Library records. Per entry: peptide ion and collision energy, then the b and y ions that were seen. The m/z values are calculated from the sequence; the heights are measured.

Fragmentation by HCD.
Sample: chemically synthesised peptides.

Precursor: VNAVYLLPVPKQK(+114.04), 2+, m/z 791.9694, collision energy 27
214.119 (I=5) = b2+
261.156 (I=3) = y1+
285.156 (I=25) = b3+
384.224 (I=9) = b4+
389.214 (I=3) = y2+
517.309 (I=1) = y3+
547.287 (I=6) = b5+
614.362 (I=52) = y4+
660.372 (I=16) = b6+
713.430 (I=3) = y5+
773.456 (I=11) = b7+
810.483 (I=100) = y6+
923.567 (I=25) = y7+
969.577 (I=2) = b9+
1036.651 (I=14) = y8+
1199.715 (I=21) = y9+
1298.783 (I=3) = y10+
1322.783 (I=2) = b12+
1369.820 (I=1) = y11+

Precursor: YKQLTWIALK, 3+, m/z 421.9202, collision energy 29
147.113 (I=62) = y1+
222.663 (I=7) = y4++
260.197 (I=50) = y2+
292.166 (I=16) = b2+
315.702 (I=4) = y5++
317.682 (I=6) = b5++
331.234 (I=100) = y3+
410.721 (I=2) = b6++
420.224 (I=21) = b3+
444.318 (I=87) = y4+
533.308 (I=13) = b4+
550.845 (I=5) = y9++
630.397 (I=64) = y5+
634.356 (I=14) = b5+
731.445 (I=11) = y6+
820.435 (I=12) = b6+
844.529 (I=2) = y7+

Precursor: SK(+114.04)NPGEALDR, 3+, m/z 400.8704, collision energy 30
175.119 (I=57) = y1+
202.119 (I=2) = y3++
237.637 (I=4) = y4++
271.140 (I=13) = b4++
290.146 (I=38) = y2+
299.651 (I=5) = b5++
330.177 (I=18) = b2+
379.196 (I=18) = y7++
403.230 (I=58) = y3+
444.220 (I=60) = b3+
474.267 (I=100) = y4+
541.273 (I=3) = b4+
598.294 (I=16) = b5+
603.310 (I=65) = y5+
660.331 (I=37) = y6+
727.337 (I=9) = b6+
757.384 (I=17) = y7+

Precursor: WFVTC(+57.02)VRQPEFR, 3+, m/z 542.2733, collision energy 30
175.119 (I=4) = y1+
322.187 (I=16) = y2+
334.155 (I=7) = b2+
416.725 (I=2) = y6++
466.259 (I=2) = y7++
546.274 (I=5) = y8++
548.283 (I=3) = y4+
596.798 (I=43) = y9++
646.332 (I=100) = y10++
676.341 (I=2) = y5+
719.867 (I=90) = y11++

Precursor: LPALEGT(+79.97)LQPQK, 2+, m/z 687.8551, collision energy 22
147.113 (I=8) = y1+
211.144 (I=15) = b2+
282.181 (I=20) = b3+
372.224 (I=94) = y3+
395.265 (I=19) = b4+
500.283 (I=17) = y4+
524.308 (I=17) = b5+
582.787 (I=11) = y10++
613.367 (I=15) = y5+
631.313 (I=100) = y11++
851.402 (I=30) = y7+
980.445 (I=23) = y8+
1003.486 (I=66) = b9+
1093.529 (I=16) = y9+
1164.566 (I=20) = y10+

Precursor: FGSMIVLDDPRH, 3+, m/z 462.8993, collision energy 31
156.077 (I=14) = y1+
205.097 (I=13) = b2+
205.119 (I=17) = y3++
262.632 (I=2) = y4++
292.129 (I=11) = b3+
312.178 (I=1) = y2+
376.688 (I=5) = y6++
409.231 (I=100) = y3+
423.170 (I=5) = b4+
426.222 (I=4) = y7++
482.764 (I=3) = y8++
524.258 (I=5) = y4+
536.254 (I=6) = b5+
620.311 (I=1) = y11++
635.322 (I=2) = b6+
639.284 (I=16) = y5+
752.369 (I=26) = y6+
851.437 (I=19) = y7+
964.521 (I=4) = y8+

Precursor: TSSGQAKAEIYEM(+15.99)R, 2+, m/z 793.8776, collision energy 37
175.119 (I=56) = y1+
189.087 (I=52) = b2+
322.154 (I=44) = y2+
333.140 (I=11) = b4+
451.197 (I=19) = y3+
461.199 (I=30) = b5+
528.263 (I=15) = y8++
532.236 (I=22) = b6+
563.782 (I=4) = y9++
614.260 (I=33) = y4+
656.322 (I=4) = y11++
660.331 (I=11) = b7+
699.838 (I=15) = y12++
727.344 (I=33) = y5+
731.368 (I=33) = b8+
743.354 (I=15) = y13++
856.387 (I=41) = y6+
860.411 (I=30) = b9+
927.424 (I=100) = y7+
973.495 (I=15) = b10+
1055.519 (I=52) = y8+
1126.556 (I=33) = y9+
1136.558 (I=4) = b11+

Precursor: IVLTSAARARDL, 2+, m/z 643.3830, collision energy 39
132.102 (I=1) = y1+
213.160 (I=43) = b2+
326.244 (I=4) = b3+
386.725 (I=1) = y7++
427.292 (I=1) = b4+
430.241 (I=2) = y8++
474.267 (I=4) = y4+
480.765 (I=10) = y9++
520.322 (I=7) = b10++
537.307 (I=7) = y10++
577.836 (I=16) = b11++
586.841 (I=100) = y11++
772.442 (I=1) = y7+
859.474 (I=3) = y8+
960.522 (I=7) = y9+
1073.606 (I=5) = y10+

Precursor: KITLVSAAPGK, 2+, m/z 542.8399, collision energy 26
147.113 (I=3) = y1+
204.134 (I=4) = y2+
242.186 (I=18) = b2+
301.187 (I=62) = y3+
343.234 (I=5) = b3+
372.224 (I=9) = y4+
443.261 (I=5) = y5+
456.318 (I=6) = b4+
530.293 (I=32) = y6+
555.386 (I=12) = b5+
629.362 (I=24) = y7+
713.456 (I=4) = b7+
742.446 (I=16) = y8+
784.493 (I=32) = b8+
843.493 (I=100) = y9+
938.567 (I=3) = b10+
956.578 (I=36) = y10+

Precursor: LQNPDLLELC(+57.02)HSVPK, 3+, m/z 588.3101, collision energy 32
147.113 (I=25) = y1+
242.150 (I=79) = b2+
244.166 (I=100) = y2+
343.234 (I=4) = y3+
356.193 (I=12) = b3+
430.266 (I=6) = y4+
567.325 (I=12) = y5+
598.329 (I=14) = y10++
655.842 (I=11) = y11++
704.369 (I=61) = y12++
727.356 (I=25) = y6+
761.390 (I=29) = y13++
840.440 (I=27) = y7+
969.482 (I=47) = y8+
1082.566 (I=37) = y9+
1195.650 (I=5) = y10+
1310.677 (I=6) = y11+
1407.730 (I=4) = y12+

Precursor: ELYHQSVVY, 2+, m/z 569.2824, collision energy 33
182.081 (I=100) = y1+
243.134 (I=4) = b2+
281.150 (I=33) = y2+
379.677 (I=5) = b6++
543.256 (I=16) = b4+
671.315 (I=28) = b5+
758.347 (I=52) = b6+
857.415 (I=46) = b7+
956.484 (I=24) = b8+